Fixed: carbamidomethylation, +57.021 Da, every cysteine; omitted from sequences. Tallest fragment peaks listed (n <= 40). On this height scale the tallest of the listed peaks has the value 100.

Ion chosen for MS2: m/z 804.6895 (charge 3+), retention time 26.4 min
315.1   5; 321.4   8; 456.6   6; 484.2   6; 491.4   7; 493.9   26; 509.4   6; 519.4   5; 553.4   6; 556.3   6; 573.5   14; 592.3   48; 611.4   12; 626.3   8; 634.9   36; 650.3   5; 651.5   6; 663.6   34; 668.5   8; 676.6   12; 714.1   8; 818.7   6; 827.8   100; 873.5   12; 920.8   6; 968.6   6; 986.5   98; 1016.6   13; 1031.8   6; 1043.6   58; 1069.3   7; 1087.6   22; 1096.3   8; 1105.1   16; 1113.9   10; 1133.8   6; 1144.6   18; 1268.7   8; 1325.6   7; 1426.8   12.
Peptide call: GESGNKGEP[Oxidation]GSAGPQGP[Oxidation]P[Oxidation]GPSGEEGK - 55% / GESGNKGEP[Oxidation]GSAGPQGPP[Oxidation]GP[Oxidation]SGEEGK - 15%
Measured neutral mass: 2411.047 Da
Assignments (first sequence): y3-H2O at 315.1 | y10++ at 493.9 | y5 at 519.4 | b6-NH3 at 556.3 | b6 at 573.5 | y13++ at 634.9 | y14++ at 663.6 | b15-H2O++ at 676.6 | b16++ or y23+++ at 714.1 | y18++ at 827.8 | y9 at 873.5 | y20++ at 920.8 | y10-H2O at 968.6 | y10 at 986.5 | b11 at 1016.6 | b23-H2O++ at 1031.8 | y11 at 1043.6 | b12 at 1087.6 | b24-H2O++ at 1096.3 | y24++ at 1113.9 | b25++ at 1133.8 | b13 at 1144.6 | y13 at 1268.7 | y14 at 1325.6 | b16 at 1426.8

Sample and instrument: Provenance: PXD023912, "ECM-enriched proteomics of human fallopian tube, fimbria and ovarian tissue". The sample derives from Homo sapiens. Sample details: material: ovary; clinical group: healthy; extract: ECM-enriched fraction. The proteins underwent trypsin digestion. The measurements were made on Q Exactive. Low-resolution MS/MS; allow 0.5 m/z on fragment masses.